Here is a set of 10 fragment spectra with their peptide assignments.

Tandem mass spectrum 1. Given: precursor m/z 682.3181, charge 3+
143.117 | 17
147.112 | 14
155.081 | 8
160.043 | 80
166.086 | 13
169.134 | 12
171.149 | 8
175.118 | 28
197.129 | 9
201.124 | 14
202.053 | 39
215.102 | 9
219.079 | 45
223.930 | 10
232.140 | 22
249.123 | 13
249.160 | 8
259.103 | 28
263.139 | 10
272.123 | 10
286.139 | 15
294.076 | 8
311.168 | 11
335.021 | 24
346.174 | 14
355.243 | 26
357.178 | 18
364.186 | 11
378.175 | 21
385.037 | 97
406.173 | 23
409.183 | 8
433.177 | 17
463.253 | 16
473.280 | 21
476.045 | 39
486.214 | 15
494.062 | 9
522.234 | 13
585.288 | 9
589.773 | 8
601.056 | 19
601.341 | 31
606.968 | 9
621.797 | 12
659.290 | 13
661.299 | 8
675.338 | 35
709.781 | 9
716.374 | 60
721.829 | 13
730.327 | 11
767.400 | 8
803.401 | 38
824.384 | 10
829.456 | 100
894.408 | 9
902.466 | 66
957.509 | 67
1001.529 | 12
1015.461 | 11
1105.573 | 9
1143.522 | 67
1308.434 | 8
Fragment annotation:
147.112 y1
522.234 y5
659.290 y6
730.327 y7
1015.461 y10
1143.522 y12
621.797 y13++
721.829 y15++
219.079 b2
433.177 b4
155.081 b2-CH4SO
Candidate sequences: {"AM(+15.99)VDVAAEVGADAVAHGC(+57.02)TGK": "very likely"}
Theoretical neutral mass: 2043.9354 Da
Mass error: -1.4 ppm
Bond coverage: 10 of 20

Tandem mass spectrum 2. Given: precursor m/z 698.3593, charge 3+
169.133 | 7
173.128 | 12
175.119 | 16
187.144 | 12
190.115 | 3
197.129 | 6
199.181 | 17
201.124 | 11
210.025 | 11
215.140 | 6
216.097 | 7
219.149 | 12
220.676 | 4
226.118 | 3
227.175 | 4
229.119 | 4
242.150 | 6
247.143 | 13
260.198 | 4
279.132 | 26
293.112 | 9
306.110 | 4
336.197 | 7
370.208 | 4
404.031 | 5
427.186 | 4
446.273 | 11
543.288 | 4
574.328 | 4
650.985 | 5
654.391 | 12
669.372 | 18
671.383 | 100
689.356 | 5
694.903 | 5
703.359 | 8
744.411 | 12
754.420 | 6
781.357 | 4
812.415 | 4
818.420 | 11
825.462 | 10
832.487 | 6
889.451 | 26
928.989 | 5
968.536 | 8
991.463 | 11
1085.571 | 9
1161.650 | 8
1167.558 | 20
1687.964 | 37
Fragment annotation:
175.119 y1
671.383 b5
336.197 b5++
1085.571 b9
543.288 b9++
689.356 b11++
991.463 y8-NH3
242.150 internal-AAV
Candidate sequences: {"KWKDLPMVSYEAAVWNR": "very likely"}
Theoretical neutral mass: 2092.0564 Da
Mass error: -0.2 ppm
Bond coverage: 4 of 16

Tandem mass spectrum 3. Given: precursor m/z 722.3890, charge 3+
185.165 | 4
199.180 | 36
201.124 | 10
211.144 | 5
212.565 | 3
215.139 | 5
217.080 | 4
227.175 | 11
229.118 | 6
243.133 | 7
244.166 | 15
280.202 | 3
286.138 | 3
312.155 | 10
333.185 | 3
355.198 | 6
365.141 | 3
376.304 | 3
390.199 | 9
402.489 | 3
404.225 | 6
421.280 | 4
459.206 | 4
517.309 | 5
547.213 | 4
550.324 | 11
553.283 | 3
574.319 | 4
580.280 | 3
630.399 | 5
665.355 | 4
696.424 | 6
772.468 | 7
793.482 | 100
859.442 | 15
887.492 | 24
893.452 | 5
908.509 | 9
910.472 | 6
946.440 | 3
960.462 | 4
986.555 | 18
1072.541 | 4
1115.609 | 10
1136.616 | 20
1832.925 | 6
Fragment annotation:
244.166 y2
696.424 y6
793.482 y7
908.509 y8
1136.616 y10
227.175 b2
859.442 b9
355.198 y3-H2O
280.202 b3-H2O
199.180 a2
201.124 internal-ID-CO
211.144 internal-PI
215.139 internal-LE-CO
229.118 internal-ID
243.133 internal-LE
286.138 internal-GID
421.280 internal-PPIL
550.324 internal-PPILE
Candidate sequences: {"IIAGTAANM(+15.99)GIDIDPPILEPK": "very likely"}
Theoretical neutral mass: 2164.1450 Da
Mass error: +0.1 ppm
Bond coverage: 7 of 20

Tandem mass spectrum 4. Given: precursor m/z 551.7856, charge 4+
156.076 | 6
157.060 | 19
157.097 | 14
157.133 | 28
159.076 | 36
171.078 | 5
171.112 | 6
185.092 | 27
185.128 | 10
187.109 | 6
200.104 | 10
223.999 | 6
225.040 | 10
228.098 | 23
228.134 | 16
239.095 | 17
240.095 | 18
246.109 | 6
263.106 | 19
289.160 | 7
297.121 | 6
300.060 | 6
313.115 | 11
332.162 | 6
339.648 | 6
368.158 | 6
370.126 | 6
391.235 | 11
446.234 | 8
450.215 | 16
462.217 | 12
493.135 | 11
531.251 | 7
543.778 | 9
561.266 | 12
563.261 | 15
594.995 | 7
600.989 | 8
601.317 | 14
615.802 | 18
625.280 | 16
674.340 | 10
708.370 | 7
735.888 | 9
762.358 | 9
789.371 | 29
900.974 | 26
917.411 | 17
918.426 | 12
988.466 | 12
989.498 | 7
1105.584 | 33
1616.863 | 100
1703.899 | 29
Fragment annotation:
391.235 y3
1105.584 y10
1616.863 y15
1703.899 y16
900.974 y17++
600.989 y17+++
159.076 b2
246.109 b3
228.098 b3-H2O
332.162 internal-SPF
Candidate sequences: {"SASSAPSPSQAKPSSEKVSPFK": "very likely"}
Theoretical neutral mass: 2203.1121 Da
Mass error: +0.6 ppm
Bond coverage: 7 of 21

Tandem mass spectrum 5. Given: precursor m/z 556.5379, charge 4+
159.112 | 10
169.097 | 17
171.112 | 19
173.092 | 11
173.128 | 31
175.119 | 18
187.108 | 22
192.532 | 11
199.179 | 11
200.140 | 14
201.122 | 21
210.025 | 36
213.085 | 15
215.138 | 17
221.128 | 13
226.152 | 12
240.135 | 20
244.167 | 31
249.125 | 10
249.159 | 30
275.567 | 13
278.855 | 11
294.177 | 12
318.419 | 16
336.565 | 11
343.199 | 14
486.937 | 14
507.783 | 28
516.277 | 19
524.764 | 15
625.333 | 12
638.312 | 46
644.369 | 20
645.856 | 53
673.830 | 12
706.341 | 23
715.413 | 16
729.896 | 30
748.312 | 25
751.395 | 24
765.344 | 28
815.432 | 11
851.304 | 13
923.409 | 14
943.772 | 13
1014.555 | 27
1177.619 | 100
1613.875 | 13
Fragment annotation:
244.167 y2
516.277 y5
644.369 y6
715.413 y7
1014.555 y10
507.783 y10++
1177.619 y11
645.856 y12++
729.896 y14++
486.937 y14+++
765.344 b6
221.128 y4-H2O++
240.135 b2-H2O
748.312 b6-NH3
169.097 internal-PA
200.140 internal-AK
Candidate sequences: {"EKYETNPALYGELAKGQSPK": "very likely"}
Theoretical neutral mass: 2222.1219 Da
Mass error: +0.3 ppm
Bond coverage: 8 of 19

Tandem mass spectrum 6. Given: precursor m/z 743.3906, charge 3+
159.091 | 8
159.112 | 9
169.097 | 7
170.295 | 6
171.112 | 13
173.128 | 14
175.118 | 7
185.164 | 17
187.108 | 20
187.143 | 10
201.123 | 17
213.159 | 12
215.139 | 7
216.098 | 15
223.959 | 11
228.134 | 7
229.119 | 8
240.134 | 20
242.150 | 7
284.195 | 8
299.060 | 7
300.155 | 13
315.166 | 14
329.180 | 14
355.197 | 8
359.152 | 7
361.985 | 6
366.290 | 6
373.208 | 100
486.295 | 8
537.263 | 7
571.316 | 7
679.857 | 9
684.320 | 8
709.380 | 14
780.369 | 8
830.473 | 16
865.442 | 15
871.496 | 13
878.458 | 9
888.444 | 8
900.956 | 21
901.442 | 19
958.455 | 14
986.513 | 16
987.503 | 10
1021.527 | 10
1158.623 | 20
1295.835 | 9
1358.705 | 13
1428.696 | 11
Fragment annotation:
373.208 y3
486.295 y4
871.496 y7
1158.623 y10
1358.705 y12
679.857 y12++
865.442 y15++
900.956 y16++
1021.527 y19++
187.108 b2
315.166 b4
355.197 y3-H2O
169.097 b2-H2O
240.134 b3-H2O
159.112 a2
171.112 internal-GL
173.128 internal-SL-CO
201.123 internal-SL
216.098 internal-QS
242.150 internal-AGL
329.180 internal-QSL
159.091 Imm-W
Candidate sequences: {"VSAGLAENQSLSEAWAKIPEK": "very likely"}
Theoretical neutral mass: 2227.1485 Da
Mass error: +0.7 ppm
Bond coverage: 9 of 20

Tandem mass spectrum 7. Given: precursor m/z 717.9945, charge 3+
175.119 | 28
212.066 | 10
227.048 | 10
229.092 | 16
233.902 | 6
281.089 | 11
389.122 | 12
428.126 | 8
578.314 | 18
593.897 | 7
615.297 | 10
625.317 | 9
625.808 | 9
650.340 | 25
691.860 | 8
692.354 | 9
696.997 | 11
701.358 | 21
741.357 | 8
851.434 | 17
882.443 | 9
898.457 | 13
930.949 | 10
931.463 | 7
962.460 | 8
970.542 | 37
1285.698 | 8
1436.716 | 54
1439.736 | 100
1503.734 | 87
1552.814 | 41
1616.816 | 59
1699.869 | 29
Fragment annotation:
175.119 y1
970.542 y8
578.314 y10++
650.340 y12++
1503.734 y14
1616.816 y15
229.092 b2
389.122 b3
1439.736 y14-CH4SO
1552.814 y15-CH4SO
212.066 b2-NH3
Candidate sequences: {"NNC(+57.02)M(+15.99)LGM(+15.99)GSGQPNRVESLR": "very likely"}
Theoretical neutral mass: 2150.9619 Da
Mass error: -0.1 ppm
Bond coverage: 8 of 18

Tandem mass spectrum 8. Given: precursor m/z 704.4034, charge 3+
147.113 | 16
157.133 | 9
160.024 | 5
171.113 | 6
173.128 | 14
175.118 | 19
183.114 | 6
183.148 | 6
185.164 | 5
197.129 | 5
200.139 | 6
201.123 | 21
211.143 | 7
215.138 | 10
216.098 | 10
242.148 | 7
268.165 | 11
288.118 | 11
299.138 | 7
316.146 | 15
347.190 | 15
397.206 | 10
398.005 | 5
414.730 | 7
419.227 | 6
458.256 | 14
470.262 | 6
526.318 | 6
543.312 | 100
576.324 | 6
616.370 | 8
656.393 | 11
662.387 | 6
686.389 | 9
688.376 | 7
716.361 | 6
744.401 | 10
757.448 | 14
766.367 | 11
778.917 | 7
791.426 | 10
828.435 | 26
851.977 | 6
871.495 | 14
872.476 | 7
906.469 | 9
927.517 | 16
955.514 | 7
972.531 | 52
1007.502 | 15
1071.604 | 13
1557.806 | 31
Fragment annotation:
147.113 y1
347.190 y3
543.312 y5
656.393 y6
757.448 y7
871.495 y8
972.531 y9
1071.604 y10
201.123 b2
458.256 b5
828.435 b8
927.517 b9
955.514 y9-NH3
183.114 b2-H2O
173.128 a2
171.113 internal-GL
183.148 internal-LP-CO
197.129 internal-PV
211.143 internal-LP
215.138 internal-TL
216.098 internal-TN
242.148 internal-LQ
268.165 internal-PVA
397.206 internal-PVAE
470.262 internal-LQEV
Candidate sequences: {"LSSGLLQEVIVTNTLPVAEK": "near certain"}
Theoretical neutral mass: 2110.1885 Da
Mass error: -0.1 ppm
Bond coverage: 12 of 19

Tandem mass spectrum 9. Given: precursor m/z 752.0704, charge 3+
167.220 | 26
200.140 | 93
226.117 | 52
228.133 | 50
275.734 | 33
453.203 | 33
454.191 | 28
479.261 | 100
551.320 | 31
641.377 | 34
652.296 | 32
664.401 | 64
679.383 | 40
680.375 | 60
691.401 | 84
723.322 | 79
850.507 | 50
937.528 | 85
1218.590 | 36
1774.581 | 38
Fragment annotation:
551.320 y5
664.401 y6
850.507 y8
937.528 y9
228.133 b2
1218.590 b11
200.140 a2
Candidate sequences: {"NLEAYKEALEGVSSVIGYAIK": "very likely"}
Theoretical neutral mass: 2253.1893 Da
Mass error: +0.0 ppm
Bond coverage: 6 of 20

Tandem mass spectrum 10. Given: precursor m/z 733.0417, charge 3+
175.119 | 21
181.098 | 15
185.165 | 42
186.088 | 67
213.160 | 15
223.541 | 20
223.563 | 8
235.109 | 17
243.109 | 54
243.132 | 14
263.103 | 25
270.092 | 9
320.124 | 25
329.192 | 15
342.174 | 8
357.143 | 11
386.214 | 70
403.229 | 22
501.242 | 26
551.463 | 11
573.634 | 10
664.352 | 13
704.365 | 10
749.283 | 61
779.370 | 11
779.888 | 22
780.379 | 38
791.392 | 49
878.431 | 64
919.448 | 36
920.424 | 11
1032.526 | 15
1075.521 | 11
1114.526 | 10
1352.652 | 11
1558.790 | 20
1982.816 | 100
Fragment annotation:
175.119 y1
704.365 y6
791.392 y7
919.448 y8
1032.526 y9
1558.790 y15
779.888 y15++
186.088 b2
243.109 b3
342.174 b4
357.143 internal-PGSD
Candidate sequences: {"NAGVPTVPGSDGLLQSTEEAVR": "very likely"}
Theoretical neutral mass: 2196.1022 Da
Mass error: +0.5 ppm
Bond coverage: 9 of 21

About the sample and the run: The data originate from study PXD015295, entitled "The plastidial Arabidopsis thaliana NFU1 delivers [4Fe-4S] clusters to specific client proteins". Organism of origin: Arabidopsis thaliana. Sample details: material: seedlings; time: 14 days; extract: anti-GFP co-immunoprecipitate. Proteins were cut into peptides with trypsin. These spectra were measured on Q Exactive. Where isotope peaks gave a fragment's charge, it was converted to its singly charged m/z.